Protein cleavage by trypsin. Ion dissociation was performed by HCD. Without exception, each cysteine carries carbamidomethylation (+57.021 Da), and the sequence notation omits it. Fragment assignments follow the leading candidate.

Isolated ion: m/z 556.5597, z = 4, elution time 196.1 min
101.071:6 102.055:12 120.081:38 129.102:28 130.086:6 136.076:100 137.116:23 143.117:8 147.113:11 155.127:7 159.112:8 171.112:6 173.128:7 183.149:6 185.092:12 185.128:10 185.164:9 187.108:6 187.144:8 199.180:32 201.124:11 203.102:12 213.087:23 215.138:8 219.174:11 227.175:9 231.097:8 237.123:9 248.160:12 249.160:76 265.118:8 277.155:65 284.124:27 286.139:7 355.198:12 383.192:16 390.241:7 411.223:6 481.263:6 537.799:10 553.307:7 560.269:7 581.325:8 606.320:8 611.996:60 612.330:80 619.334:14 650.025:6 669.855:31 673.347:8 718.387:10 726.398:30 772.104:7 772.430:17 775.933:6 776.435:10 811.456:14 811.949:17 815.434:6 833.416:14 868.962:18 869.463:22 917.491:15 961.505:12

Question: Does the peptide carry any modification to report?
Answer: None to report.

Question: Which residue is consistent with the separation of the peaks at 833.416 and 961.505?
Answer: Observed difference: 128.089. Matching residue: lysine (K). Residue mass: 128.095.

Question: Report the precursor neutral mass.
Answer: Taking the proton mass 1.00728 off the m/z and then multiplying by 4 gives 2222.210 Da.

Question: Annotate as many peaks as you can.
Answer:
- 147.113: y1 +K
- 248.160: y2 +T
- 411.223: y3 +Y
- 581.325: y5 +GL
- 718.387: y6 +H
- 833.416: y7 +D
- 961.505: y8 +K
- 481.263: y8^2
- 537.799: y9^2 +I
- 619.334: y10^2 +Y
- 669.855: y11^2 +T
- 726.398: y12^2 +I
- 775.933: y13^2 +V
- 811.456: y14^2 +A
- 868.962: y15^2 +D
- 917.491: y16^2 +P
- 611.996: y16^3
- 277.155: b2 +YL
- 390.241: b3 +I
- 673.347: b6 +PDA
- 772.430: b7 +V
- 129.102: y1-H2O
- 130.086: y1-NH3
- 249.160: a2
- 143.117: internal AV-CO
- 171.112: internal AV
- 185.092: internal PD-CO
- 187.144: internal IT-CO
- 199.180: internal LI-CO
- 213.087: internal PD
- 215.138: internal IT
- 227.175: internal LI
- 237.123: internal TY-CO
- 265.118: internal TY
- 284.124: internal PDA
- 286.139: internal DAV
- 383.192: internal PDAV
- 136.076: imm(Y)
- 612.330: y16^3+i
- 776.435: y13^2+i
- 869.463: y15^2+i

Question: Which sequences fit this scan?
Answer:
1) YLIPDAVITYIKDHGLYTK	99%